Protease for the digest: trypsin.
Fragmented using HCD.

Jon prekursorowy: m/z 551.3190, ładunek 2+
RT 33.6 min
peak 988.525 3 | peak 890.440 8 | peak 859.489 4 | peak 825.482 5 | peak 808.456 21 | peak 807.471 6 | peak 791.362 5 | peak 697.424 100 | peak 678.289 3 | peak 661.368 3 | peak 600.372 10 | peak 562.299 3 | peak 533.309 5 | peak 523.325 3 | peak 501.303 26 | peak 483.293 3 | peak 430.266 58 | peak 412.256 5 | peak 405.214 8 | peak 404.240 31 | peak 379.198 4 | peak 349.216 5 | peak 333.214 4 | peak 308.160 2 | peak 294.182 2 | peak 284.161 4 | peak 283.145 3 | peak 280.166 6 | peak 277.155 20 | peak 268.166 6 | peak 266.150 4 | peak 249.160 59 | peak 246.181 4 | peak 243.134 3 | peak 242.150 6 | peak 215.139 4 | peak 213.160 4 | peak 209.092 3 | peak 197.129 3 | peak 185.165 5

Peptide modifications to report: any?
No, none.

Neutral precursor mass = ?
1100.623 Da = 2 × (m/z − 1.00728).

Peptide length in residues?
10 residues.

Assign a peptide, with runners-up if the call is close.
YLQPVAPSVK [0.99]

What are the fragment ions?
697.424  y7
249.160  a2
430.266  y4
404.240  y8-18^2
501.303  y5
808.456  y8-17
277.155  b2
600.372  y6
405.214  b3
807.471  y8-18
242.150  y5-18^2
268.166  int(PVA)
825.482  y8
412.256  y4-18
349.216  y7^2
246.181  y2
266.150  int(PSV-18)
333.214  y3
284.161  int(PSV)
197.129  int(PV)
483.293  y5-18

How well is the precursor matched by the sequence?
The m/z calculates to 551.3188, so the error is +0.4 ppm.